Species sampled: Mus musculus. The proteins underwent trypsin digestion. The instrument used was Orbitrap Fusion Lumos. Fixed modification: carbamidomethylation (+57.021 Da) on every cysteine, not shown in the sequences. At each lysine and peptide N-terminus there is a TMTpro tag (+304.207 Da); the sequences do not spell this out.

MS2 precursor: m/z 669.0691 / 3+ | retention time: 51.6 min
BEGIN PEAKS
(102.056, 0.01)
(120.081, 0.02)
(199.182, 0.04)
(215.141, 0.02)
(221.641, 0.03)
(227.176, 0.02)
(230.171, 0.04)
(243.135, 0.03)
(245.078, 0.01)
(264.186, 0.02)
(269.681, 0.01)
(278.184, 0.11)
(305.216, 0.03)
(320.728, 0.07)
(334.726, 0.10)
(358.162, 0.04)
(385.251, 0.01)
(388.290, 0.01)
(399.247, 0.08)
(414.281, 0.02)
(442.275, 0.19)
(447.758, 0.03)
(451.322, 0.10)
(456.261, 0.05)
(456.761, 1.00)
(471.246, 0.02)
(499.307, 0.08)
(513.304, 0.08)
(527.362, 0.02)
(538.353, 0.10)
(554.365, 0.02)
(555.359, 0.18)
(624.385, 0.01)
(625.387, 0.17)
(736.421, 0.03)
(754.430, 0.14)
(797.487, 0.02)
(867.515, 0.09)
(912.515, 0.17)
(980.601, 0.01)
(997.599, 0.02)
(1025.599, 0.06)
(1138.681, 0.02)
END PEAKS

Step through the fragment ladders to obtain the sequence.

The neutral mass of the precursor (m/z 669.0691, 3+) is 2004.185 Da.

Reading the y ions from the C-terminus, with water plus a proton (19.018) as the start:
y1 451.322: +432.304 = K(+304.21)
y2 538.353: +87.031 = S
y3 625.387: +87.034 = S
y4 754.430: +129.043 = E
y5 867.515: +113.085 = L/I
y6 980.601: +113.086 = L/I
The gap from the last y ion to the whole peptide (MH+) is 1024.59, which corresponds to unidentified residues

In the b series, reading runs from the N-terminus and begins at a proton (1.007):
b1 442.275: +441.268 = H with the terminal +304.21
b2 555.359: +113.084 = L/I
b4 797.487: +242.128 = perhaps E + L/I (order unknown)
b5 912.515: +115.028 = D
b6 1025.599: +113.084 = L/I
b7 1138.681: +113.082 = L/I

From these steps alone: HL<gap 242.128>DLLLESSK. Any L could be I.

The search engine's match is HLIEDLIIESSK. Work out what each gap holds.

242.128 Da is IE, whose residues add up to 242.127.
Calculated mass 2004.175 Da; observed 2004.185 Da.

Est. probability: 99%
Ion assignments: 451.322: y1 | 538.353: y2 | 269.681: y2++ | 625.387: y3 | 754.430: y4 | 867.515: y5 | 980.601: y6 | 442.275: b1 | 221.641: b1++ | 555.359: b2 | 278.184: b2++ | 334.726: b3++ | 797.487: b4 | 399.247: b4++ | 912.515: b5 | 456.761: b5++ | 1025.599: b6 | 513.304: b6++ | 1138.681: b7 | 736.421: y4-H2O | 447.758: b5-H2O++ | 414.281: a1 | 527.362: a2 | 997.599: a6 | 199.182: int(LI-CO) | 215.141: int(IE-CO) | 227.176: int(LI) | 243.135: int(IE) | 245.078: int(ED) | 358.162: int(IED) | 471.246: int(LIED) | 102.056: imm E | 305.216: cleaved tag